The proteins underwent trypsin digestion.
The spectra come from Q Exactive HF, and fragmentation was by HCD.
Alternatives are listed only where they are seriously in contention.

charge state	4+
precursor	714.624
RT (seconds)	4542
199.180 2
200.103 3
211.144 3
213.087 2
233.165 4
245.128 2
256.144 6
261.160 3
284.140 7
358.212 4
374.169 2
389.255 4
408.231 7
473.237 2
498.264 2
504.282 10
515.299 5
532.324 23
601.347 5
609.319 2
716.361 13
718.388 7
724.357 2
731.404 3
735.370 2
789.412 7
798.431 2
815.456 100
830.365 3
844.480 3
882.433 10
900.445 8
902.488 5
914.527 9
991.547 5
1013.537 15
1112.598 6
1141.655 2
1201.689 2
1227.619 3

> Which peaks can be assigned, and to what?
- 532.324: y4
- 815.456: y6
- 408.231: y6²⁺
- 914.527: y7
- 1141.655: y9
- 389.255: b3
- 504.282: b4
- 716.361: b6
- 900.445: b8
- 1013.537: b9
- 1112.598: b10
- 1227.619: b11
- 735.370: b13²⁺
- 515.299: y4-NH3
- 798.431: y6-NH3
- 882.433: b8-H2O
- 498.264: b9-H2O²⁺
- 200.103: internal AQ
- 213.087: internal DP
- 233.165: internal FI-CO
- 245.128: internal PF
- 256.144: internal PW-CO
- 261.160: internal FI
- 284.140: internal PW
- 358.212: internal PFI
- 374.169: internal QSSA
- 473.237: internal FIDP

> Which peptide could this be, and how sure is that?
KFIDPDPSLVDNQSSAQVVPWPFIR
P(correct): 99%

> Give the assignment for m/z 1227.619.
m/z 1227.619 is assigned as b11, that is, the first 11 residues (KFIDPDPSLVD), charge 1+.

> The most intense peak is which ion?
m/z 815.456 is due to y6, that is, the last 6 residues (PWPFIR), charge 1+.

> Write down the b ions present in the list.
b3, b4, b6, b8, b9, b10, b11 and b13.